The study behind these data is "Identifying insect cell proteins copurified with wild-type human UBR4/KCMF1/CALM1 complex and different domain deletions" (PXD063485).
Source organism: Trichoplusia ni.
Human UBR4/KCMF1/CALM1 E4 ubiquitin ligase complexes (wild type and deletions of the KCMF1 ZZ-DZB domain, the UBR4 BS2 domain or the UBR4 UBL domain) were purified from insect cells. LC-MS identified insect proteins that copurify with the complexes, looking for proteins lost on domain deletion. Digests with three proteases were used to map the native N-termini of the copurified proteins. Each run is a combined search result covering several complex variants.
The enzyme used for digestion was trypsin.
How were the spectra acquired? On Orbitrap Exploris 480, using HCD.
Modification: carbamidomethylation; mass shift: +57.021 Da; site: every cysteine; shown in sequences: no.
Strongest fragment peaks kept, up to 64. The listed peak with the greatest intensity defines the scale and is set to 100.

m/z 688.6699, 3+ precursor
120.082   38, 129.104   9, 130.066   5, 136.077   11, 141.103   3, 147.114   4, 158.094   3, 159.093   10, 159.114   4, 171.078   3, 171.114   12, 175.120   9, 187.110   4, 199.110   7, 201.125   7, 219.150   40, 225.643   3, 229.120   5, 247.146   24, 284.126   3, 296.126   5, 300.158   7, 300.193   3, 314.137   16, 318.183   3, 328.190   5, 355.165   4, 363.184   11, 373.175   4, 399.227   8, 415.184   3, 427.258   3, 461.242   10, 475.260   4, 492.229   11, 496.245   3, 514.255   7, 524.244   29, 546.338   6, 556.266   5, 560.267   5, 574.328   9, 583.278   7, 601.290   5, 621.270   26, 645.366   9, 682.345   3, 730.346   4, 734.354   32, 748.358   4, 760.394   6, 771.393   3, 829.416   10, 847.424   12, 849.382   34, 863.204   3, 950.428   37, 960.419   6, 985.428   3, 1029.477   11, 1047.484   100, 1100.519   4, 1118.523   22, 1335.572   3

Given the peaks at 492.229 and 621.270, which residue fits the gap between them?
It works out to 129.041, which fits glutamate (E) (residue mass 129.043).

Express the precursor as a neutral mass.
Result 2062.988 Da; calc: (m/z − 1.00728) × 3.

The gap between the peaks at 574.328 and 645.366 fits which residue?
gap=71.038; residue=alanine (A); residue mass=71.037

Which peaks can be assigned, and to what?
175.120 y1, 363.184 y3, 492.229 y4, 621.270 y5, 734.354 y6, 849.382 y7, 950.428 y8, 1047.484 y9, 524.244 y9(2+), 1118.523 y10, 247.146 b2, 461.242 b4, 574.328 b5, 645.366 b6, 760.394 b7, 847.424 b8, 158.094 y1-NH3, 1029.477 y9-H2O, 1100.519 y10-H2O, 829.416 b8-H2O, 219.150 a2, 159.114 internal SV-CO, 171.114 internal VA, 187.110 internal SV, 199.110 internal PT, 201.125 internal DL-CO, 229.120 internal DL, 296.126 internal PTD-H2O, 300.158 internal DLA, 314.137 internal PTD, 328.190 internal VDL, 373.175 internal ADSV, 399.227 internal VDLA, 415.184 internal DLAD, 427.258 internal VVDL, 556.266 internal PTDIE, 120.082 imm(F)

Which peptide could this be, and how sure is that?
FVVDLADSVAPTDIEEGMR
Estimated probability: 99%

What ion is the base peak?
m/z 1047.484, ion y9, the last 9 residues (PTDIEEGMR), charge 1+.

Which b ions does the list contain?
b2, b4, b5, b6, b7 and b8.